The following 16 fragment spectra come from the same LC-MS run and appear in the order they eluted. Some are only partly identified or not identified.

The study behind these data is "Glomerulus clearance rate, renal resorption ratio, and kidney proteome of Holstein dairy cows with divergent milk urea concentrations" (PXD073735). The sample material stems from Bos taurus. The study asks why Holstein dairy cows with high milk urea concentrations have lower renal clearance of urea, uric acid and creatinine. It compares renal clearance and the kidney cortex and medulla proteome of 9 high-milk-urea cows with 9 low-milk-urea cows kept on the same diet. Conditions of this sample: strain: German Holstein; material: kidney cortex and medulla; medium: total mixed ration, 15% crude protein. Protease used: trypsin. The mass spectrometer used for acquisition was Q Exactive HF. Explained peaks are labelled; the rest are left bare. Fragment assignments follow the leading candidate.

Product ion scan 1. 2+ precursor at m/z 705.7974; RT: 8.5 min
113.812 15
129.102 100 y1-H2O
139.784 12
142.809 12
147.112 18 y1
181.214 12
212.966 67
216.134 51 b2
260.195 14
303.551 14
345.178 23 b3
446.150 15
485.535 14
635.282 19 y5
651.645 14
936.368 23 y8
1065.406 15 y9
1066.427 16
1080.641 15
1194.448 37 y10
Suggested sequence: SKEEGEDC[+71.0371]NAEK isolated at M+1, 0.90
Elemental formula: C54H88N16O26S
Cleavages seen: 5 of 11
Species: Bos taurus
Order not fixed by the main ion series: S1-K2, G5-D7, C8-E11

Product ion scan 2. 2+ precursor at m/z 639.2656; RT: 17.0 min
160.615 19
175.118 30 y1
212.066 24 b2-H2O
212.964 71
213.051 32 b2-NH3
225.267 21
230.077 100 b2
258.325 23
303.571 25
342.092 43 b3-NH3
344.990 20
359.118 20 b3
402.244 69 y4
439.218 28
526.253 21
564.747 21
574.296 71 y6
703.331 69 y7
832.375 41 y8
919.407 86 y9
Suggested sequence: DNESEEGN[+0.9840]GGIR, 0.98
Elemental formula: C48H76N16O25
Mass error: -0.1 ppm
Cleavages seen: 7 of 11
Species: Bos taurus
Order not fixed by the main ion series: D1-N2, G7-N8, G9-I11

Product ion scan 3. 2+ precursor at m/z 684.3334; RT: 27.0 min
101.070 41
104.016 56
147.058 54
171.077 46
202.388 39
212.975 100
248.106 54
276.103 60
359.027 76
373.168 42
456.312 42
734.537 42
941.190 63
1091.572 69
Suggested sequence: no peptide assigned

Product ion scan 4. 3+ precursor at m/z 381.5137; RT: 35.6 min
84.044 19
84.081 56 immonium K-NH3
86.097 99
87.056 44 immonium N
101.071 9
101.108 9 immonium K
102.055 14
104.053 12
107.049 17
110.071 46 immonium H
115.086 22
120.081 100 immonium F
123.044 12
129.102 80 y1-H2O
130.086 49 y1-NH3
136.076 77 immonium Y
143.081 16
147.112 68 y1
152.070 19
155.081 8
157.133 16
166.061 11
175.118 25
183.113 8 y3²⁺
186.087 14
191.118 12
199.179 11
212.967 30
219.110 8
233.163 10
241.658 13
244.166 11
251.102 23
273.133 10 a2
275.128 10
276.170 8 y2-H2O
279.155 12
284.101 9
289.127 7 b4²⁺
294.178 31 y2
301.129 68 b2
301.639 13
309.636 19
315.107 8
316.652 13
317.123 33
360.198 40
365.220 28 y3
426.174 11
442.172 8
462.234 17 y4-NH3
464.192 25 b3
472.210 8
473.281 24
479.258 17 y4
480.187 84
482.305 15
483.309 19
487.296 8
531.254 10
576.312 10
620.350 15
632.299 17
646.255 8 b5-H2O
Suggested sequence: YHYP[+15.9949]SNAFK, 0.65; else YH[+15.9949]YPSNAFK, 0.05; else something else, 0.30
The site of the modification is ambiguous.

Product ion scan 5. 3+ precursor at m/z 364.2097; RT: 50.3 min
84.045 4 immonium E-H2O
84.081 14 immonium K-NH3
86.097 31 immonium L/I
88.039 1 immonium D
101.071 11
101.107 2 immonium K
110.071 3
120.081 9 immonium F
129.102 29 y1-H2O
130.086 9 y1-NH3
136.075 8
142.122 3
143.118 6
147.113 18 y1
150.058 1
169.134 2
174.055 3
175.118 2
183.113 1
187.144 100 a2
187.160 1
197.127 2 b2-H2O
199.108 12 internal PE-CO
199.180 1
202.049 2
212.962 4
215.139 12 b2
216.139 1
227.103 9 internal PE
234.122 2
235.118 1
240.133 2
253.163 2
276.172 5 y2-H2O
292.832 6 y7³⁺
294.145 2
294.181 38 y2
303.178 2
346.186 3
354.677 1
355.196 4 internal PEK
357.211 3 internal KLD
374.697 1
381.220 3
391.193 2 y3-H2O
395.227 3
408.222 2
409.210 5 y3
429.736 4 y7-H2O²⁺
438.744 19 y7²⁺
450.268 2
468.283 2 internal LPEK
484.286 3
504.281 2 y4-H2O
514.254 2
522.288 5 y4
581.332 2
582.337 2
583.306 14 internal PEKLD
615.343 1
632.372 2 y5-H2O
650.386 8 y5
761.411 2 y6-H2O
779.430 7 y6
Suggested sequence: TLPEKLDFK, 0.99
Elemental formula: C51H83N11O15
Mass error: +0.2 ppm
Cleavages seen: 7 of 8
Species: Bos taurus
Specificity: one end was not made by the enzyme
Order not fixed by the main ion series: T1-L2

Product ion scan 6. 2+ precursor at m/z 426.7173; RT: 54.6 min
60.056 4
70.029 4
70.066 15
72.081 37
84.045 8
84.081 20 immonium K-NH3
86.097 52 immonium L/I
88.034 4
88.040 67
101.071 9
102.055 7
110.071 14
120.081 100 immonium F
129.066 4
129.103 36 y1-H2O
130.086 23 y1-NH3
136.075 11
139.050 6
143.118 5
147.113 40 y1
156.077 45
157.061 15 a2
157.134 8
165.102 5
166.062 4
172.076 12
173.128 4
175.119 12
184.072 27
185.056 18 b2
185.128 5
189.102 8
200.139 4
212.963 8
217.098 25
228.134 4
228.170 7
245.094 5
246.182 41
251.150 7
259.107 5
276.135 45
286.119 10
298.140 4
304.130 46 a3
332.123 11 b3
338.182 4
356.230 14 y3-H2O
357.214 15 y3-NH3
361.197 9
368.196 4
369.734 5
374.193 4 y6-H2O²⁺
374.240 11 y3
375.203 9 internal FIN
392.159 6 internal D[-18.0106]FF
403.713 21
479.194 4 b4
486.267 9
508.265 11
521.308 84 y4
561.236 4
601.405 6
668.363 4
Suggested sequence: SD[-18.0106]FFINK, 0.55; else S[-18.0106]DFFINK, 0.30
The site of the modification is ambiguous.
Species: Bos taurus

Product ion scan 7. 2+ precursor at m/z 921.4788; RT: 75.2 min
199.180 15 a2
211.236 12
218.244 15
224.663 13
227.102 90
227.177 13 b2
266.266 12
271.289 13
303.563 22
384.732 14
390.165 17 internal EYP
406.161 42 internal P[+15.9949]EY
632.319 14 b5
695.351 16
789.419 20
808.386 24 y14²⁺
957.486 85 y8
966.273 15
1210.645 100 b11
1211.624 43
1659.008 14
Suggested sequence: LLP[+15.9949]EYPGVPLDVQEEK, 0.30; else LLPEYP[+15.9949]GVPLDVQEEK, 0.10; else something else, 0.60
The site of the modification is ambiguous.

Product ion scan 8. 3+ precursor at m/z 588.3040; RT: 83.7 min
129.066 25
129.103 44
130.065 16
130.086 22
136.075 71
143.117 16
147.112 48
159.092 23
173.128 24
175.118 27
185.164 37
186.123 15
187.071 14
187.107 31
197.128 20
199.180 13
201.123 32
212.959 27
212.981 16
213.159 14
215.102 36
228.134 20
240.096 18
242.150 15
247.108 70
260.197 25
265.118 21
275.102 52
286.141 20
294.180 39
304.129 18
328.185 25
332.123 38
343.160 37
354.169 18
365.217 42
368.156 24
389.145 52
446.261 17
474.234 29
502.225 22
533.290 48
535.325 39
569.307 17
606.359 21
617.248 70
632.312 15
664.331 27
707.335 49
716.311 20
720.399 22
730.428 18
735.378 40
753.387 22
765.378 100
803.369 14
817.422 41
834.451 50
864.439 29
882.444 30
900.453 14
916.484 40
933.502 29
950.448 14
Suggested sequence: unassigned

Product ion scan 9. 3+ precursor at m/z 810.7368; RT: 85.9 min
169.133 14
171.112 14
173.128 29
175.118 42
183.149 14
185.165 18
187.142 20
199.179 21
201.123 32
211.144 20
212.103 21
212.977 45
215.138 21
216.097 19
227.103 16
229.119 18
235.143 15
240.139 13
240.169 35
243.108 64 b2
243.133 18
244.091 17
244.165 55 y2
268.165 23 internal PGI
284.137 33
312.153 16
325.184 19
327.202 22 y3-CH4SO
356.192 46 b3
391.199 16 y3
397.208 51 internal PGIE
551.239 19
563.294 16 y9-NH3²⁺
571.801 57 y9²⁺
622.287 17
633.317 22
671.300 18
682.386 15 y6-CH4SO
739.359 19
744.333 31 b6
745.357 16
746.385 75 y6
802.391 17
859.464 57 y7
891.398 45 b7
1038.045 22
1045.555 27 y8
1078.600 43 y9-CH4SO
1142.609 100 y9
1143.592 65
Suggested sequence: NQLMEQFPGIEPWLNQIM[+15.9949]PK isolated at M+1, 0.99
Elemental formula: C110H169N27O31S2
Cleavages seen: 10 of 19
Species: Bos taurus
Order not fixed by the main ion series: N1-Q2, M4-Q6, P8-E11, N15-I17, P19-K20

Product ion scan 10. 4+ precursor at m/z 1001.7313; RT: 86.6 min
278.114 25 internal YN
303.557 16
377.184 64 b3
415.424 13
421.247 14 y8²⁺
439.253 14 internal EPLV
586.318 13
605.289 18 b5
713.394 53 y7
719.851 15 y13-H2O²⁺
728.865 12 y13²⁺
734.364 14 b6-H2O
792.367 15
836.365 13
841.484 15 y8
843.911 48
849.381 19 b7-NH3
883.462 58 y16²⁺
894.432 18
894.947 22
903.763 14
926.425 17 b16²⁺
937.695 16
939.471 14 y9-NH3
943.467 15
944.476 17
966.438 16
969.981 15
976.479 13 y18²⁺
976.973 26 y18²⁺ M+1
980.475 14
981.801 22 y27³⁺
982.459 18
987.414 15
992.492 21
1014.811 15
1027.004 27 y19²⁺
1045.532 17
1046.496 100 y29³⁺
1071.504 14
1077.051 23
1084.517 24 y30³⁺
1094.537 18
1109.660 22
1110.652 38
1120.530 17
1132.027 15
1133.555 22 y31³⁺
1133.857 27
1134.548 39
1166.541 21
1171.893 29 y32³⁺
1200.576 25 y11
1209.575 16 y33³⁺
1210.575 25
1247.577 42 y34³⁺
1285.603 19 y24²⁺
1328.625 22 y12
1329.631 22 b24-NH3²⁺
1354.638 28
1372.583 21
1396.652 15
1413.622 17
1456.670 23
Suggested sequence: VYNLDFNPPHVHGMDDVTGEPLVQQEDDKPEAVAAR isolated at M+1, 0.85; else something else, 0.15
Elemental formula: C174H264N48O59S
Cleavages seen: 17 of 35
Species: Bos taurus
Order not fixed by the main ion series: V1-Y2, H10-H12, G13-D16, G19-E20, P21-V23, E26-D28, P30-R36

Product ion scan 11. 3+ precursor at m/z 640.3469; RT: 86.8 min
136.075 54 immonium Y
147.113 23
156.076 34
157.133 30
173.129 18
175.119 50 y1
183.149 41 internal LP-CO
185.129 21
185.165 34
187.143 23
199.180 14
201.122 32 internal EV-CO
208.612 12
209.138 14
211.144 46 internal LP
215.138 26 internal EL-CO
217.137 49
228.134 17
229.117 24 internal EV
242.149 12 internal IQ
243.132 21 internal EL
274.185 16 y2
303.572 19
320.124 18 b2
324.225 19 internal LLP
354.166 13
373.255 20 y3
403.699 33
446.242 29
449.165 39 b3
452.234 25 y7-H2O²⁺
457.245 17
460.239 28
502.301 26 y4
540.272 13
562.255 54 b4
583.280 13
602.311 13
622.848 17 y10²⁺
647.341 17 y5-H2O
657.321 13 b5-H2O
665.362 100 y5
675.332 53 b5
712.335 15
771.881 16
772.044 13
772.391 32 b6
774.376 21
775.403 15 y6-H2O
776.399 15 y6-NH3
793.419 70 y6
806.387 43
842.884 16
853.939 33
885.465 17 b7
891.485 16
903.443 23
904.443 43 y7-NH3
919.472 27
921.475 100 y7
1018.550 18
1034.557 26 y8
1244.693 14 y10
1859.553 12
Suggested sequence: W[+31.9898]TELLPLIQQYEVVR, 0.85; else something else, 0.15
Elemental formula: C89H139N21O26
Mass error: -0.6 ppm
Cleavages seen: 13 of 14
Species: Bos taurus
Order not fixed by the main ion series: W1-T2

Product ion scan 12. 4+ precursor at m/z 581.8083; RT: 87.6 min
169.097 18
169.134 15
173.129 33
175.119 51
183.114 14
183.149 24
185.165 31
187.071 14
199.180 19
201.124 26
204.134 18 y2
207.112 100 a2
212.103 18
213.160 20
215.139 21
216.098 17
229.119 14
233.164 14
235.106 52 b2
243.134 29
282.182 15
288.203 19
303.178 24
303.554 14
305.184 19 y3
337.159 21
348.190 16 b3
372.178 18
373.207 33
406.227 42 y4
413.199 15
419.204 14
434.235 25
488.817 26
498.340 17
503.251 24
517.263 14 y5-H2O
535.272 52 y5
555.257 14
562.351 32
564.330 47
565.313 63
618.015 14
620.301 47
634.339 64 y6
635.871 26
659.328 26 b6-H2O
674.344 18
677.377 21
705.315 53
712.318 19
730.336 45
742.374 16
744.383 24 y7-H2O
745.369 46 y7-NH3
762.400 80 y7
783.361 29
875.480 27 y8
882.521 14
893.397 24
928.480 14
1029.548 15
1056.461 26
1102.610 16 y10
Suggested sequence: SFLESLTVNTENLLQVETTGK isolated at M+1, 0.95
Elemental formula: C101H167N25O37
Cleavages seen: 10 of 20
Species: Bos taurus
Order not fixed by the main ion series: S1-F2, E4-E11, N12-L13, G20-K21

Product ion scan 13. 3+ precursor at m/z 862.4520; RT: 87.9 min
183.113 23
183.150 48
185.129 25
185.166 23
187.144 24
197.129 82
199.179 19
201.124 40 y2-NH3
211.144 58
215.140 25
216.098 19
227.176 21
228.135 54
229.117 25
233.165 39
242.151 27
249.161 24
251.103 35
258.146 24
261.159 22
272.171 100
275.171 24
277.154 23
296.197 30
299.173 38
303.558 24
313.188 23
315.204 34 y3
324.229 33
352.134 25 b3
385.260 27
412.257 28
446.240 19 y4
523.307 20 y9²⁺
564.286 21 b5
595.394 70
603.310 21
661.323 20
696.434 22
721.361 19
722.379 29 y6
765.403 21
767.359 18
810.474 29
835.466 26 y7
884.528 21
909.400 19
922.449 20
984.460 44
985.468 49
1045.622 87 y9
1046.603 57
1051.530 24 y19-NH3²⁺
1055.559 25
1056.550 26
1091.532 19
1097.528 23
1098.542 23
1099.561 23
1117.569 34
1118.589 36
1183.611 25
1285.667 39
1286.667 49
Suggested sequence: M[+15.9949]GFIVYGNEESPVVPLLLYMPAK isolated at M+2, 0.60; else something else, 0.40

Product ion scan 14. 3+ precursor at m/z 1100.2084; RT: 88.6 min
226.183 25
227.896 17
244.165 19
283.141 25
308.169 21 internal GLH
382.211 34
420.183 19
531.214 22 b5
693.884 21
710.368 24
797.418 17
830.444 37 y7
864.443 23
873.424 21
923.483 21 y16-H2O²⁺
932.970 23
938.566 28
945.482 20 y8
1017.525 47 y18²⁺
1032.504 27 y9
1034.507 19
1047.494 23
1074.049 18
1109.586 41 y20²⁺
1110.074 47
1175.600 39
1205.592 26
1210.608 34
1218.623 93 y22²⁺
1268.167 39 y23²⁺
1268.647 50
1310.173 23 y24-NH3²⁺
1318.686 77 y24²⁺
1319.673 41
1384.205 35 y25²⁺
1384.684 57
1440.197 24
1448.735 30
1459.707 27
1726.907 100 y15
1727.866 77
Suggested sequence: NSSNQMTVSMALGLHPWIANISDHQYLAAK isolated at M+1, 0.85; else something else, 0.15
Elemental formula: C144H225N41O44S2
Cleavages seen: 10 of 29
Species: Bos taurus
Order not fixed by the main ion series: N1-Q5, S9-M10, A11-L12, G13-H15, P16-I21, H24-K30

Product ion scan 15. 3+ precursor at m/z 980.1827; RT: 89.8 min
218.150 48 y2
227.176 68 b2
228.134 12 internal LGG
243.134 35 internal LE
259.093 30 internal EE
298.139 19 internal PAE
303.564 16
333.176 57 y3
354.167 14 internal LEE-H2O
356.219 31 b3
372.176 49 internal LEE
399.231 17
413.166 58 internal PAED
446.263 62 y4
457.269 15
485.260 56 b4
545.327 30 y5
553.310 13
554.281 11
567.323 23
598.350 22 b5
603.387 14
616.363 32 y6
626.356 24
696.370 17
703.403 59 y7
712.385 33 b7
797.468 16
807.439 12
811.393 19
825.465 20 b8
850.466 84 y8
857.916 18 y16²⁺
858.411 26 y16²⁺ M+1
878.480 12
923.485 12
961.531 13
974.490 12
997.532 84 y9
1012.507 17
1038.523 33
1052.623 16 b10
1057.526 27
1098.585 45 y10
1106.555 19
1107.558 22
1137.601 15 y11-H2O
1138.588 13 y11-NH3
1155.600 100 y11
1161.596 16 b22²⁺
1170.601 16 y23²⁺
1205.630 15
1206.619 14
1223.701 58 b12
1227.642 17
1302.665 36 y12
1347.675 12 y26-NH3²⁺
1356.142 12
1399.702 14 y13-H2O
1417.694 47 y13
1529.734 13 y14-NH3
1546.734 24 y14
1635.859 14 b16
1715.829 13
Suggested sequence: LLEELGGIKVGNPAEDFGTFFSAVIDAK isolated at M+1, 0.99
Elemental formula: C135H209N31O42
Cleavages seen: 21 of 27
Order not fixed by the main ion series: K9-V10, G11-N12, P13-A14, A27-K28

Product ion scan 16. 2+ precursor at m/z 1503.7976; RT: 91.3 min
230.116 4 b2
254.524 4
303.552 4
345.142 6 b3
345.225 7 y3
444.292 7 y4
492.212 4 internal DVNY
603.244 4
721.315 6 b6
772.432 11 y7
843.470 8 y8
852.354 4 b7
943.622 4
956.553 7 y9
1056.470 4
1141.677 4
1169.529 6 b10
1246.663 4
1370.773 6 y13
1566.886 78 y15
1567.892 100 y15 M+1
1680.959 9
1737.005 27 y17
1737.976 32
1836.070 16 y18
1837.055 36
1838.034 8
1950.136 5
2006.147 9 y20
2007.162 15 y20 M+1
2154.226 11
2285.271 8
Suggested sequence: TQDVNYMFGIVGIPVTEIALAAQEVGIR isolated at M+2, 0.99
Elemental formula: C135H218N34O41S
Cleavages seen: 14 of 27
Species: Bos taurus
Order not fixed by the main ion series: T1-Q2, V4-Y6, G9-I10, G12-I13, P14-V15, T16-A19, A22-E24, G26-R28